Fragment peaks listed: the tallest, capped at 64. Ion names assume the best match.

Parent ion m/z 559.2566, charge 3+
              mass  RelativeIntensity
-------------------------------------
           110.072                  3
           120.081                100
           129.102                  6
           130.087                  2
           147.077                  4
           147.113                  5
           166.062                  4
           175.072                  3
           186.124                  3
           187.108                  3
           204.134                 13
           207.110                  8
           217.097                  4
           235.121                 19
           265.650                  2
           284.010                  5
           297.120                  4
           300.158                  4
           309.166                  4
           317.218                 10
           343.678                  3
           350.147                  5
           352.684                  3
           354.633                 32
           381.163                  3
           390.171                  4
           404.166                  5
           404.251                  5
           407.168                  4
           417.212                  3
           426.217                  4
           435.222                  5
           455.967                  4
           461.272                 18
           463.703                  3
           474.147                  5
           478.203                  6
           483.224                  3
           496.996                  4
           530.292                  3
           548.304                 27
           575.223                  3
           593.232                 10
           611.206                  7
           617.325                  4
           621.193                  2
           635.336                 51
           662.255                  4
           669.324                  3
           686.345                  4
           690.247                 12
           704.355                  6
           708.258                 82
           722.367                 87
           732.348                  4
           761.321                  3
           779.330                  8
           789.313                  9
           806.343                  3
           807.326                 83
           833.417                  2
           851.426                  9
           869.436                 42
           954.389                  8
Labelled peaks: 147.113 y1, 204.134 y2, 317.218 y3, 404.251 y4, 461.272 y5, 548.304 y6, 635.336 y7, 722.367 y8, 869.436 y9, 435.222 y9^2, 235.121 b2, 350.147 b3, 407.168 b4, 478.203 b5, 593.232 b6, 297.120 b6^2, 708.258 b7, 354.633 b7^2, 807.326 b8, 404.166 b8^2, 954.389 b9, 129.102 y1-H2O, 130.087 y1-NH3, 186.124 y2-H2O, 187.108 y2-NH3, 530.292 y6-H2O, 265.650 y6-H2O^2, 617.325 y7-H2O, 309.166 y7-H2O^2, 704.355 y8-H2O, 352.684 y8-H2O^2, 851.426 y9-H2O, 426.217 y9-H2O^2, 575.223 b6-H2O, 690.247 b7-H2O, 789.313 b8-H2O, 779.330 a8, 147.077 SS-CO internal, 175.072 SS internal, 110.072 Imm-H, 120.081 Imm-F
Peptide call: PHN[Deamidated]GADDVFSSSGSLGK [98%]
Chemical formula: C70H106N20O28
Calculated monoisotopic mass: 1674.7485 Da
Share of listed intensity explained: 89%
Protein: MRG/MORF4L-binding protein (MRGBP, Q9NV56)
Protein positions: 136-152
Taxon: Homo sapiens
Observed mass: 1674.748 Da
Stretches of unproven order: P1-H2

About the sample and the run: The sample was taken from Homo sapiens. Fragmentation used: HCD.